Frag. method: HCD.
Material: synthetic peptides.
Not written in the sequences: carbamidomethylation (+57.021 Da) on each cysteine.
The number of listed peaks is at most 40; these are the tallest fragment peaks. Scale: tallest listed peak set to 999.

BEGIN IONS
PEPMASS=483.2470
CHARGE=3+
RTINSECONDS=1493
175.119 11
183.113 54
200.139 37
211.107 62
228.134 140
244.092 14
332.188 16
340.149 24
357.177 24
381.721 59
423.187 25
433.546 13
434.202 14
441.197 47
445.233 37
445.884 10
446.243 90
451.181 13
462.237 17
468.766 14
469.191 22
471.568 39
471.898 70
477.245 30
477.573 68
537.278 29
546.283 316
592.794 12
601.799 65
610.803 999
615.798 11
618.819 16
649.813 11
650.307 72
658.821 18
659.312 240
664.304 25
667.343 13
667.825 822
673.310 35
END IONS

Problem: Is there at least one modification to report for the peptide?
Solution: No, there is none to report.

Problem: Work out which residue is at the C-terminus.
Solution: Arginine, i.e. R.

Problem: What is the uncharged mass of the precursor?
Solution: A neutral mass of 1446.719 Da follows from (m/z − 1.00728) × 3.

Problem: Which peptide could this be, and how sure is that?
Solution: LNEEAEVQRGFR (99%)

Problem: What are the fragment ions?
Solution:
  175.119 y1
  200.139 a2
  211.107 b2-NH3
  228.134 b2
  244.092 internal NE
  332.188 y5²⁺
  340.149 b3-NH3
  357.177 b3
  381.721 y6²⁺
  446.243 y7²⁺
  469.191 b4-NH3
  477.245 parent-H2O³⁺
  477.573 parent-NH3³⁺
  537.278 y9-H2O²⁺
  546.283 y9²⁺
  601.799 y10-H2O²⁺
  610.803 y10²⁺
  658.821 y11-H2O²⁺
  659.312 y11-NH3²⁺
  667.825 y11²⁺

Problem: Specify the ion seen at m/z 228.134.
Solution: Identity of m/z 228.134: b2 - the first 2 residues (LN), charge 1+.

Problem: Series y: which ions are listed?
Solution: y1, y5, y6, y7, y9, y10 and y11.